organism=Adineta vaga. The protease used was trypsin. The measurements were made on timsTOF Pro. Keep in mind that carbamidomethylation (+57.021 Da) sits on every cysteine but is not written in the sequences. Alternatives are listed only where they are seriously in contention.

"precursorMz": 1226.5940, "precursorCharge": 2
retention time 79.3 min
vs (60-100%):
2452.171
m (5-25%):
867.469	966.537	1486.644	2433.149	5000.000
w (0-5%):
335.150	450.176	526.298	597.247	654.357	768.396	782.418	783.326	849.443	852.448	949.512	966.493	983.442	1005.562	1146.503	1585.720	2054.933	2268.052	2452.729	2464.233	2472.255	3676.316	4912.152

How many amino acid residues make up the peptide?
21 residues.

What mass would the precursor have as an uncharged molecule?
By the relation M = (m/z − 1.00728) × 2, M is 2451.173 Da.

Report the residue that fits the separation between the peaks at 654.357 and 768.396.
The gap amounts to 114.039; the matching residue is asparagine (N) at residue mass 114.043.

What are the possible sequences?
IAGGVQQNVVPDQYSLWFDCR
Confidence in the match: 0.99

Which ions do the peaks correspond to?
y2 335.150
y3 450.176
b6 526.298
y4 597.247
b7 654.357
b8 768.396
y5 783.326
b9 867.469
b10-NH3 949.512
b10 966.537
y7 983.442
y8 1146.503
y11 1486.644
y12 1585.720
y16 2054.933
y19 2268.052
parent 2452.171

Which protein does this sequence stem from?
N-acyl-aliphatic-L-amino acid amidohydrolase (EDS130_LOCUS11061, A0A814JM58, Adineta ricciae), residues 256 to 276 (not unique: other genes encoding it, 1).

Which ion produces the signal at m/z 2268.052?
mz=2268.052; ion=y19; description=the last 19 residues (GGVQQNVVPDQYSLWFDCR), charge 1+